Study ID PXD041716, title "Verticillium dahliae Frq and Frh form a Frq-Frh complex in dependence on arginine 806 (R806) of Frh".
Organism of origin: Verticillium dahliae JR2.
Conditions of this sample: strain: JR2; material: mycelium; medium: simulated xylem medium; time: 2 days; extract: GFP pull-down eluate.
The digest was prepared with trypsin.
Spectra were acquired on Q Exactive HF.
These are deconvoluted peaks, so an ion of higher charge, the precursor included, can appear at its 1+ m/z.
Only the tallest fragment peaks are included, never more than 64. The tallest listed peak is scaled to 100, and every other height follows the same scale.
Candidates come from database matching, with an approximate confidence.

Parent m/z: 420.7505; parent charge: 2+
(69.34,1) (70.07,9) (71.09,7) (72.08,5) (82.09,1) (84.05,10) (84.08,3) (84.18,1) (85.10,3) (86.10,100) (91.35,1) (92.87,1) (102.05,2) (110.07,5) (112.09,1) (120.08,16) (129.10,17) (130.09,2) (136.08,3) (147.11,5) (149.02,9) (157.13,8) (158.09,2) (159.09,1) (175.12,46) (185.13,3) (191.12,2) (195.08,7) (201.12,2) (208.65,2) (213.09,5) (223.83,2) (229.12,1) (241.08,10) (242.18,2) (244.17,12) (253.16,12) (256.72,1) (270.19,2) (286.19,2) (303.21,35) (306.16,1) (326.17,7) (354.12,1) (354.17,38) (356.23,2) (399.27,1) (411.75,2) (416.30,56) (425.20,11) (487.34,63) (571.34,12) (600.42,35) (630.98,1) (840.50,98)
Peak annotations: 175.12 y1 +R; 303.21 y2 +K; 416.30 y3 +L; 487.34 y4 +A; 244.17 y4^2+; 600.42 y5 +L; 241.08 b2 +(pyro)-QE; 354.17 b3 +L; 425.20 b4 +A; 158.09 y1-NH3; 286.19 y2-NH3; 399.27 y3-NH3; 356.23 y6-H2O^2+; 84.05 a1; 213.09 a2; 326.17 a3; 411.75 precursor-H2O^2+; 157.13 int(LA-CO); 185.13 int(LA); 242.18 int(LK); 84.08 imm K-NH3; 86.10 imm L/I; 102.05 imm E; 112.09 imm R-NH3
Top candidate: (pyro)-QELALKR (confidence 0.99)
Mass error: -0.1 ppm | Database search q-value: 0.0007 | Neutral mass: 839.486 Da